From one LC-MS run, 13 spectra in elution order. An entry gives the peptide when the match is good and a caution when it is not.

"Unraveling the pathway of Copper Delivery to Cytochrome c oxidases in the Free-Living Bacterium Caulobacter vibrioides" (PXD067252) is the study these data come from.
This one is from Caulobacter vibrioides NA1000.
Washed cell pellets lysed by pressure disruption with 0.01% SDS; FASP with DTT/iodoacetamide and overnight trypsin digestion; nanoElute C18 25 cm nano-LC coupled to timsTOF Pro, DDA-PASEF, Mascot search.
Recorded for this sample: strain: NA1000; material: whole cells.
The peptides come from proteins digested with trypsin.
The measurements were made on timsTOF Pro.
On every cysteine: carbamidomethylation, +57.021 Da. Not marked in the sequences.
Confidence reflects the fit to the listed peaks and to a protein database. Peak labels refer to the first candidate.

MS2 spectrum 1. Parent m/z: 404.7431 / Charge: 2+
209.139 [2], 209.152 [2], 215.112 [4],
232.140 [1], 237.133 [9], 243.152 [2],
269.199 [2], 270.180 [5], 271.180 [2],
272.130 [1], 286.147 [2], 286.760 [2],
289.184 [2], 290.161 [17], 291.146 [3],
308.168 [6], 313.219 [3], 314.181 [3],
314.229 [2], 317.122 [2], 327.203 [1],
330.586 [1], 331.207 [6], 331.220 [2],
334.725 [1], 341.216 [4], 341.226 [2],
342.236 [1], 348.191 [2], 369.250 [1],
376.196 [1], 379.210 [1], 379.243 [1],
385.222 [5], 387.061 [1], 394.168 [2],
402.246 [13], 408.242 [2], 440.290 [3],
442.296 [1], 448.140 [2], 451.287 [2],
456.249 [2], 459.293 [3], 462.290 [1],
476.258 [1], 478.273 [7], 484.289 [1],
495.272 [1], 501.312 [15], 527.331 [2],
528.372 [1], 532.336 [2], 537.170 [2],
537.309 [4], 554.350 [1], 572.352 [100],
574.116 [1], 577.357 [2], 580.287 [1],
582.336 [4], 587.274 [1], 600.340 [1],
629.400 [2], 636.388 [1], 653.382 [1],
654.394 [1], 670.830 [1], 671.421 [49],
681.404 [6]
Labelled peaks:
ion	m/z
y2	232.140
y3	331.207
y4	402.246
y5	501.312
y6	572.352
y7	671.421
b2	237.133
b3	308.168
b5	478.273
y2-NH3	215.112
y3-NH3	314.181
y4-NH3	385.222
y5-NH3	484.289
y7-NH3	654.394
b3-H2O	290.161
a2	209.139
int. VAV	270.180
int. VAVG	327.203
int. VAVA	341.216
First choice: HVAVAVGR
P(correct): 99%
Cleavages seen: 6 of 7
Observed mass: 807.472 Da
Order not shown by the fragments: G7-R8

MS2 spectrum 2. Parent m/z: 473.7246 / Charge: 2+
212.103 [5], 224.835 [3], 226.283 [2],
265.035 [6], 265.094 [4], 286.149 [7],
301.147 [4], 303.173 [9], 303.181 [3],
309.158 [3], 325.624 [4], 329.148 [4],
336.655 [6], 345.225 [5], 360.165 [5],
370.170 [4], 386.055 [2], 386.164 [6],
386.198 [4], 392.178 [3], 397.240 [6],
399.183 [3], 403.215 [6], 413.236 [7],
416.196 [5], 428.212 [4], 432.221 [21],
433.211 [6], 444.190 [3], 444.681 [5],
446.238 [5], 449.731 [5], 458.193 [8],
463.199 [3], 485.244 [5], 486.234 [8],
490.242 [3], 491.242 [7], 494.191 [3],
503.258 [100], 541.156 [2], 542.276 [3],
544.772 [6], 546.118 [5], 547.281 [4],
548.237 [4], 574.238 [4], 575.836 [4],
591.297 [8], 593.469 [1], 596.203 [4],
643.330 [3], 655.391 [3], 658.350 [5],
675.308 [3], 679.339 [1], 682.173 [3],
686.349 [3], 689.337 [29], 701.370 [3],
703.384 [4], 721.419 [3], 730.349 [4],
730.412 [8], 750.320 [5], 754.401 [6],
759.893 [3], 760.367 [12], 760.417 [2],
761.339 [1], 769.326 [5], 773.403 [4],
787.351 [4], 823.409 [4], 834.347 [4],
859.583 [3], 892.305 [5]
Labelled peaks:
ion	m/z
y3	303.181
y4	432.221
y5	503.258
y6	689.337
y7	760.367
b4	444.190
y3-NH3	286.149
y5-H2O	485.244
y5-NH3	486.234
y6-NH3²⁺	336.655
a4	416.196
int. AEAG	329.148
First choice: ADAWAEAGR
P(correct): 99%
Cleavages seen: 5 of 8
Observed mass: 945.435 Da
Order not shown by the fragments: A1-D2, A7-R9

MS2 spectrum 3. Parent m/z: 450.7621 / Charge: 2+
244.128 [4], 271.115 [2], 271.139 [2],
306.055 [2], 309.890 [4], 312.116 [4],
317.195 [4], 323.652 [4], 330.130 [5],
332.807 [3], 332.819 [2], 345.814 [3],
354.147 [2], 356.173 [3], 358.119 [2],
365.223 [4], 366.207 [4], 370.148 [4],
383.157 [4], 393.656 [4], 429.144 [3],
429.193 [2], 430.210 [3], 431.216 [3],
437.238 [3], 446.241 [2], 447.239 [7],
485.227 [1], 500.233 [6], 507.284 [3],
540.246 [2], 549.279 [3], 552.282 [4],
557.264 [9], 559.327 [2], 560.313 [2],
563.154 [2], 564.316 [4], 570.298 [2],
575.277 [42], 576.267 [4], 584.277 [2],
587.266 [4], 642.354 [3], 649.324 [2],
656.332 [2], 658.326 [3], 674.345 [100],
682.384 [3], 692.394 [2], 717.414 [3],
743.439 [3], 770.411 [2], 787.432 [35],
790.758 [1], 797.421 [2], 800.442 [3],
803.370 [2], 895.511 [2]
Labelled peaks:
ion	m/z
y3	317.195
y4	446.241
y5	575.277
y6	674.345
y7	787.432
y5-H2O	557.264
y6-H2O	656.332
y7-NH3	770.411
int. EEA	330.130
First choice: LLVEEAAR
P(correct): 99%
Cleavages seen: 5 of 7
Observed mass: 899.510 Da
Order not shown by the fragments: A6-R8

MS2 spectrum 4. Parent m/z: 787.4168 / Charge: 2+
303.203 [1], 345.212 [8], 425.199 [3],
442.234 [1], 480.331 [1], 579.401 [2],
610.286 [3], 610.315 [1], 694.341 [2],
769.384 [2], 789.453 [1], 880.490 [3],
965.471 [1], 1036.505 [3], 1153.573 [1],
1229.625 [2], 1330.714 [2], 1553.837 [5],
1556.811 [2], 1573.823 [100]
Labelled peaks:
ion	m/z
y3	345.212
y6	694.341
b4	480.331
b5	579.401
b8	880.490
b11	1229.625
y4-H2O	442.234
prec	1573.823
First choice: RIPIVADDYADPTK
P(correct): 90%
Cleavages seen: 4 of 13
Observed mass: 1572.819 Da
Order not shown by the fragments: R1-I4, A6-D8, Y9-D11, P12-K14

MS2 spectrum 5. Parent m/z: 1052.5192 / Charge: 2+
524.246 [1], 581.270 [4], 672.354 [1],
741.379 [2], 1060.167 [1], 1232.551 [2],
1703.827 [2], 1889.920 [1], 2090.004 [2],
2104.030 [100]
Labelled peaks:
ion	m/z
y4	524.246
y5	581.270
y11	1232.551
y16	1703.827
y18	1889.920
b7	672.354
b8-H2O	741.379
prec	2104.030
First choice: TLADSALSIQSAHIDGYGER
P(correct): 90%
Cleavages seen: 6 of 19
Observed mass: 2103.024 Da
Order not shown by the fragments: T1-L2, A3-D4, S5-L7, S8-I9, Q10-D15, Y17-R20

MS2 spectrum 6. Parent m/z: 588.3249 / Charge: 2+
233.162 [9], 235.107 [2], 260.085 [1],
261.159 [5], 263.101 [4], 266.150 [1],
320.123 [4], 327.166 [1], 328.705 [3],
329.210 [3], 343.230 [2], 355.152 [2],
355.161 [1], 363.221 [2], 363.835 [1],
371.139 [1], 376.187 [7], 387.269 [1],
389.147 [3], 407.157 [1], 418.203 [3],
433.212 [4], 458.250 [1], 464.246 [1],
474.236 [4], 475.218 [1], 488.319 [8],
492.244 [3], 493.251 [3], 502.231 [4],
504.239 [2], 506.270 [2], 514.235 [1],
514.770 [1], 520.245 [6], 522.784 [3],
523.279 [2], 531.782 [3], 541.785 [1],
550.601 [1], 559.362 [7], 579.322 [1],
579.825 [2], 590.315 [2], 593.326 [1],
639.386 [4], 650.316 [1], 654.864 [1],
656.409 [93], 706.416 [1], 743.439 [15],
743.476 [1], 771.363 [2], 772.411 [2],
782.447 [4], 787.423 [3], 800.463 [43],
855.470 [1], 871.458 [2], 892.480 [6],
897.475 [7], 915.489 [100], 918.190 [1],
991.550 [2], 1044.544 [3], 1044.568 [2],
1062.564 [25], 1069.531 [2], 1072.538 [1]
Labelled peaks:
ion	m/z
y3	387.269
y4	488.319
y5	559.362
y6	656.409
y6²⁺	328.705
y7	743.439
y8	800.463
y9	915.489
y9²⁺	458.250
y10	1062.564
y10²⁺	531.782
b2	261.159
b3	376.187
b4	433.212
b5	520.245
y6-NH3	639.386
y7-H2O²⁺	363.221
y8-H2O	782.447
y9-H2O	897.475
y10-H2O	1044.544
y10-H2O²⁺	522.784
y10-NH3²⁺	523.279
b5-H2O	502.231
b8-H2O	771.363
a2	233.162
a5	492.244
prec-H2O²⁺	579.322
int. FD-CO	235.107
int. DGS	260.085
int. FD	263.101
int. FDG	320.123
int. FDGS	407.157
First choice: LFDGSPATLVR
P(correct): 99%
Cleavages seen: 8 of 10
Observed mass: 1174.635 Da
Order not shown by the fragments: L9-R11

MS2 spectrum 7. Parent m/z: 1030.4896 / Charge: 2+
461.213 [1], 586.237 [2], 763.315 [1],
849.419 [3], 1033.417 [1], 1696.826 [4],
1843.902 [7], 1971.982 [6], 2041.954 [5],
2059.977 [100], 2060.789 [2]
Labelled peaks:
ion	m/z
y15	1696.826
y16	1843.902
b7	763.315
prec	2059.977
First choice: TDFPMGNHQDLIDSITQK
P(correct): 60%
Observed mass: 2058.965 Da

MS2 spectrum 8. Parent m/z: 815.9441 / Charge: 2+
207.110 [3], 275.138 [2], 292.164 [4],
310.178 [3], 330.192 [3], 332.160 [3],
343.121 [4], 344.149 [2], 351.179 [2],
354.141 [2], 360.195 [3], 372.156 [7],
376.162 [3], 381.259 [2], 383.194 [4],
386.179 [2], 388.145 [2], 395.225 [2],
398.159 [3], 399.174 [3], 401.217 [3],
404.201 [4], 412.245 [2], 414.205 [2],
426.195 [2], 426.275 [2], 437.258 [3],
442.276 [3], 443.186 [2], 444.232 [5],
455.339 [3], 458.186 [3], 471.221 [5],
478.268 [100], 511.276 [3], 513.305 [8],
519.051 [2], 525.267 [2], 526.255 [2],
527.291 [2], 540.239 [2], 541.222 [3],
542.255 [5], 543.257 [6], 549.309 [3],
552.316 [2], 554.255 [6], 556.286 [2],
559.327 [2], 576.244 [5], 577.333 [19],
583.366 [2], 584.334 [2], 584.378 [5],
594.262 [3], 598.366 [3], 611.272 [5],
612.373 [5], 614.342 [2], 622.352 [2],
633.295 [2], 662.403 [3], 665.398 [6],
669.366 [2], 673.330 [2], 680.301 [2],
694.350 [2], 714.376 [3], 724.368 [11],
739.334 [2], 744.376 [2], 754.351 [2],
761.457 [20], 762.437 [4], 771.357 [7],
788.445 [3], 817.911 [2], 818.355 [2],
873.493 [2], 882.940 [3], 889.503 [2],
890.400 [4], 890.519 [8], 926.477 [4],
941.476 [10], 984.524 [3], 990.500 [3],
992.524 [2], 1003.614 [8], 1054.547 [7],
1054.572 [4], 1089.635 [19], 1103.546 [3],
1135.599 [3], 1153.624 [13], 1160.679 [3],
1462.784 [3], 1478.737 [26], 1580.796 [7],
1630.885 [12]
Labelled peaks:
ion	m/z
y2	310.178
y4	478.268
y5	577.333
y7	761.457
y8	889.503
y10	1089.635
y11	1160.679
b5	471.221
b6	542.255
b10	941.476
b11	1054.547
b12	1153.624
y2-H2O	292.164
b7-H2O	611.272
b8-H2O	724.368
b12-H2O	1135.599
prec	1630.885
int. PAY	332.160
int. IQAL	426.275
First choice: AVGDQASIQALVPAYK
P(correct): 99%
Cleavages seen: 8 of 15
Observed mass: 1629.874 Da
Order not shown by the fragments: A1-Q5, S7-I8, P13-A14, Y15-K16

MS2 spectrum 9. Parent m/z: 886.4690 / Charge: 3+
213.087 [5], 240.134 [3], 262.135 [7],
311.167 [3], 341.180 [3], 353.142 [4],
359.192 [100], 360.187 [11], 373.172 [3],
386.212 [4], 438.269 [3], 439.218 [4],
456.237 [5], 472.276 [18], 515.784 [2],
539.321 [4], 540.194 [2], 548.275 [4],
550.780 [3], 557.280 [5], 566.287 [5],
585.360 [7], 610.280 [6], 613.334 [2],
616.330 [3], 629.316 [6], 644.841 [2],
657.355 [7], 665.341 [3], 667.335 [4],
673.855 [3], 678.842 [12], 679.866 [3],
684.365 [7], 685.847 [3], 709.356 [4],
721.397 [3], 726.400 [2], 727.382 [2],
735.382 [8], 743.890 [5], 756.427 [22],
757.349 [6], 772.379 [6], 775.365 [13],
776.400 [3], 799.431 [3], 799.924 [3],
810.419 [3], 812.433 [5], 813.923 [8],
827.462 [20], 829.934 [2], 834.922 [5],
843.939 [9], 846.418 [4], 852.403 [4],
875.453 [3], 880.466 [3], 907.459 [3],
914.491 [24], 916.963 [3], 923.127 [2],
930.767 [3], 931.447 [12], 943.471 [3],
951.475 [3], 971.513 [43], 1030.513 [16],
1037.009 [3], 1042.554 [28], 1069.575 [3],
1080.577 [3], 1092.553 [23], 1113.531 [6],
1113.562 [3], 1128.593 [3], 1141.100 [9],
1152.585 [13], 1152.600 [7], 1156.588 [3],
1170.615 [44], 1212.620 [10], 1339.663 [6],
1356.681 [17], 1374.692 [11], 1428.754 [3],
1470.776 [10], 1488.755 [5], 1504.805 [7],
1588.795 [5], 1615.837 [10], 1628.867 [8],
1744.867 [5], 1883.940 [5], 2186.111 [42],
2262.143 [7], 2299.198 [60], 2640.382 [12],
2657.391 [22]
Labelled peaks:
ion	m/z
y2	262.135
y3	359.192
y4	472.276
y5	585.360
y7	756.427
y8	827.462
y9	914.491
y10	971.513
y11	1042.554
y12	1170.615
b3	373.172
b7	775.365
b9	931.447
b10	1030.513
b11²⁺	566.287
b14	1374.692
b16	1615.837
b17²⁺	843.939
b20²⁺	951.475
b22²⁺	1037.009
b23	2186.111
b24	2299.198
y3-H2O	341.180
y12-H2O	1152.600
b2-H2O	240.134
b6-H2O	610.280
b7-H2O	757.349
b11-H2O	1113.562
b11-H2O²⁺	557.280
b12-H2O	1212.620
b14-H2O	1356.681
b14-H2O²⁺	678.842
b15-H2O²⁺	735.382
b17-H2O²⁺	834.922
b19-NH3²⁺	907.459
b20-H2O	1883.940
b24-H2O²⁺	1141.100
prec-H2O³⁺	880.466
prec	2657.391
int. DP	213.087
int. NIIP	438.269
First choice: EKDPSAFGVVTVGSIQAGSAGNIIPDK
P(correct): 99%
Cleavages seen: 16 of 26
Observed mass: 2656.385 Da
Order not shown by the fragments: E1-D3, P4-F7, G8-V9, V12-S14, G21-N22, D26-K27

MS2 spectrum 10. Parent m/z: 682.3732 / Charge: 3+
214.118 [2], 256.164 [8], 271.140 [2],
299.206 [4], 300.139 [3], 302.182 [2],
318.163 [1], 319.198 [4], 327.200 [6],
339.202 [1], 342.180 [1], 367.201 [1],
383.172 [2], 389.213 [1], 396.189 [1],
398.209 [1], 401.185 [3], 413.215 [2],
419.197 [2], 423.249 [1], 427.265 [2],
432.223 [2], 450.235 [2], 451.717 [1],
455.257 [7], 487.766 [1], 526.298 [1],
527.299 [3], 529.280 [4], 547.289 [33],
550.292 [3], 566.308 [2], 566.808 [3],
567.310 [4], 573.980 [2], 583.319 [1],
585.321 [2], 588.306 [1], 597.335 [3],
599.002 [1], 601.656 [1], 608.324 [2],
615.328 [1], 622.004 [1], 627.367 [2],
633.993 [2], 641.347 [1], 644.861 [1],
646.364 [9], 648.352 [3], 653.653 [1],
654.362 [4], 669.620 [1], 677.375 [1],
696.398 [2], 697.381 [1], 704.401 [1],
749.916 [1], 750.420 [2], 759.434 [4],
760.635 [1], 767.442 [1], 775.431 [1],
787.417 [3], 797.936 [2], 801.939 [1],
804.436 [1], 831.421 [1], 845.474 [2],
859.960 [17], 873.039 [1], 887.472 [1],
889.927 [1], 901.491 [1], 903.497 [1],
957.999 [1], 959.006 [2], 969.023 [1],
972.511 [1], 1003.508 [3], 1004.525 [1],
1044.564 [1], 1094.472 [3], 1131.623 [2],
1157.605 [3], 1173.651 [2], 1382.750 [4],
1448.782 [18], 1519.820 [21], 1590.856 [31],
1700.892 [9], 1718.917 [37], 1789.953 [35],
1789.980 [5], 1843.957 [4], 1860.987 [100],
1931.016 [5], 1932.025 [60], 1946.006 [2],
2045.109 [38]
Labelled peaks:
ion	m/z
y3	319.198
y4	450.235
y5	547.289
y6	646.364
y7	759.434
y9	1003.508
y10²⁺	566.308
y13	1448.782
y14	1519.820
y15	1590.856
y16	1718.917
y16²⁺	859.960
y17	1789.953
y18	1860.987
y19	1932.025
b3	256.164
b4	327.200
b5	455.257
b6	526.298
b7	597.335
b8	654.362
b9	767.442
b15²⁺	749.916
y4-H2O	432.223
y5-H2O	529.280
y15-NH3²⁺	787.417
y16-H2O	1700.892
y18-NH3	1843.957
y19-NH3²⁺	957.999
b9-NH3	750.420
a4	299.206
a5	427.265
prec	2045.109
int. AAA	214.118
int. AAQ	271.140
int. PMA	300.139
int. PMAT	401.185
First choice: IAAAQAAGLFKDEIVPMATK
P(correct): 99%
Cleavages seen: 16 of 19
Observed mass: 2044.098 Da
Order not shown by the fragments: D12-E13, A18-K20

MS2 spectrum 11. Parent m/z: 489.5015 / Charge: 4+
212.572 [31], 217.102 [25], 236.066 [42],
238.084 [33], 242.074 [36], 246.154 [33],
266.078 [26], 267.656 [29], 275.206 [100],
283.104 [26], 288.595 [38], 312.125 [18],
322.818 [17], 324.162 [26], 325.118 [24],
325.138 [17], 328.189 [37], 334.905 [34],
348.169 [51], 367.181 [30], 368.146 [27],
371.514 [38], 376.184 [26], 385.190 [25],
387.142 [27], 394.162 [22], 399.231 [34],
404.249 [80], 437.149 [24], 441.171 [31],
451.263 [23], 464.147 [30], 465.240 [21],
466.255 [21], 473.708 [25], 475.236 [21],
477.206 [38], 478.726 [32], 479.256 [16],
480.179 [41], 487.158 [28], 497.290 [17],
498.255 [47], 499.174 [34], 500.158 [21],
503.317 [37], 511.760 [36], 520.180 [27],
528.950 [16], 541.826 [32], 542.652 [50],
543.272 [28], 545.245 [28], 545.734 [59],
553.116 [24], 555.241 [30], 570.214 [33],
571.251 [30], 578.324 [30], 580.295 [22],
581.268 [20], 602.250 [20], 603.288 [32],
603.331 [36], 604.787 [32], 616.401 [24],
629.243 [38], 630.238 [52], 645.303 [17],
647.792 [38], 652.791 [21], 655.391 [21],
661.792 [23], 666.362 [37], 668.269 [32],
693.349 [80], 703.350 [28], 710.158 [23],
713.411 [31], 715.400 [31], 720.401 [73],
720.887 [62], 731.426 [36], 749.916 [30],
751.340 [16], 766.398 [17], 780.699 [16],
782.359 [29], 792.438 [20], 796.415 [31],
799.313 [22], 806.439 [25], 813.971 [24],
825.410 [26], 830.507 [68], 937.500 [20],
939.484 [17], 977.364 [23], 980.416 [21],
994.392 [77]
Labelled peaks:
ion	m/z
y2	275.206
y3	404.249
y4	503.317
y5	616.401
y6	731.426
y7	830.507
y10³⁺	399.231
y12²⁺	720.401
y6-H2O	713.411
b3-H2O	312.125
b4-H2O	441.171
b5-NH3	499.174
b9-H2O	994.392
b12-NH3²⁺	661.792
int. IDHI	479.256
First choice: QSNEGMIDHIVDLVEKK
P(correct): 99%
Cleavages seen: 8 of 16
Observed mass: 1953.977 Da
Order not shown by the fragments: Q1-G5, M6-I7, D8-I10

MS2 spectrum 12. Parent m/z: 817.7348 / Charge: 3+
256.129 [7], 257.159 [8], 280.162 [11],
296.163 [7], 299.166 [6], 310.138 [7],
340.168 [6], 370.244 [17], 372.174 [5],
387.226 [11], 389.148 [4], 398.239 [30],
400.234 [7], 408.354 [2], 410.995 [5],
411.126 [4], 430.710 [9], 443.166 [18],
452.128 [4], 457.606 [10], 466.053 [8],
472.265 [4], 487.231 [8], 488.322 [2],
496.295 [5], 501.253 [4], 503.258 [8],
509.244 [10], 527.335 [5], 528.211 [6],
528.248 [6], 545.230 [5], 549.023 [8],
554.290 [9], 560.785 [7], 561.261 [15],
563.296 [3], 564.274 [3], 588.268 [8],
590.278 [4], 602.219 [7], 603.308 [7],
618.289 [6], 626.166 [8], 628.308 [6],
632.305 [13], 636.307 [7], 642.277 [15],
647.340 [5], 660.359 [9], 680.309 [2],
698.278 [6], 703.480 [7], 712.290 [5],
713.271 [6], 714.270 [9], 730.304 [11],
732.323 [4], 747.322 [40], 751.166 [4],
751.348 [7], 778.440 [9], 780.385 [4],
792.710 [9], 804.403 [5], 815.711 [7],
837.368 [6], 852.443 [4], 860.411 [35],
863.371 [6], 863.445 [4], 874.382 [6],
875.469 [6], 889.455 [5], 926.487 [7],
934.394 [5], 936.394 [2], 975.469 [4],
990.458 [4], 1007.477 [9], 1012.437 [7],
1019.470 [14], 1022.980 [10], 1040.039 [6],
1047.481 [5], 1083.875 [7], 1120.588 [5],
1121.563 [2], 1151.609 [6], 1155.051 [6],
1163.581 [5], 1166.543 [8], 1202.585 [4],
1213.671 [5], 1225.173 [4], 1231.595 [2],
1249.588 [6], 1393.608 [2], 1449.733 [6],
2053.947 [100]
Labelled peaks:
ion	m/z
y4	503.258
y5	632.305
y6	747.322
y7	860.411
y7²⁺	430.710
y8	1007.477
y9²⁺	560.785
y10	1249.588
y17	2053.947
b4	299.166
b5	398.239
b12	1202.585
y2-H2O	257.159
y6-NH3	730.304
y8-NH3	990.458
y10-H2O	1231.595
a5	370.244
int. PPEGF	528.248
First choice: ALGGVPPEGFNYELFLDENNQK
P(correct): 90%
Cleavages seen: 9 of 21
Observed mass: 2450.183 Da
Order not shown by the fragments: A1-G4, P6-Y12, N19-K22

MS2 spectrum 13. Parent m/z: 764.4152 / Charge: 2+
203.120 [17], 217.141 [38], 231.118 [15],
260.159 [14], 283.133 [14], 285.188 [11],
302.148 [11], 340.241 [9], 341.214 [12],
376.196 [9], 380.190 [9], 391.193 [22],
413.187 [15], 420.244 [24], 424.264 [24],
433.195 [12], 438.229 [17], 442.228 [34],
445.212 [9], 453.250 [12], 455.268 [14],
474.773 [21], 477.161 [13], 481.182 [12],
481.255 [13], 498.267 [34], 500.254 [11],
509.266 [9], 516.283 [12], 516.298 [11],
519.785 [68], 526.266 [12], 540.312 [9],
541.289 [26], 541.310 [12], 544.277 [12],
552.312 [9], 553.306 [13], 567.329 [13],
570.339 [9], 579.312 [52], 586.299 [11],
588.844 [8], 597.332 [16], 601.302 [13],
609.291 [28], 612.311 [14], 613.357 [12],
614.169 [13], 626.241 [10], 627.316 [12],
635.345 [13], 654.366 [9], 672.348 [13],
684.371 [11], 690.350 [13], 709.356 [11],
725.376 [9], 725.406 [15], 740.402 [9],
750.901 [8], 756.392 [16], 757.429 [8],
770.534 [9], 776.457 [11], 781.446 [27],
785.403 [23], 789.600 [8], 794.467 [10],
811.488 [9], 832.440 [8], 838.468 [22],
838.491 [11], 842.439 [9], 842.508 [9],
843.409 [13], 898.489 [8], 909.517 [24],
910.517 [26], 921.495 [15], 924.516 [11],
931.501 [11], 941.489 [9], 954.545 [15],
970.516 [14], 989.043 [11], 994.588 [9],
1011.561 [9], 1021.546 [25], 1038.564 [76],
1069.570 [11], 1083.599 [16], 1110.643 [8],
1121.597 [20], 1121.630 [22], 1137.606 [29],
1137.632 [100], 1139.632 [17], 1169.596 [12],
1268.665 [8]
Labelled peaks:
ion	m/z
y3	260.159
y4	391.193
y7	690.350
y9	931.501
b6	498.267
b7	597.332
b8	725.406
b9	838.468
b10	909.517
b11	1038.564
b12	1137.632
b13	1268.665
y6-H2O	601.302
y7-H2O	672.348
y11-H2O	1083.599
b11-NH3	1021.546
int. QIAE	442.228
b10 iso1	910.517
First choice: GAALNAVQIAEVMLGA
P(correct): 99%
Cleavages seen: 8 of 15
Observed mass: 1526.816 Da
Order not shown by the fragments: G1-A6, L14-A16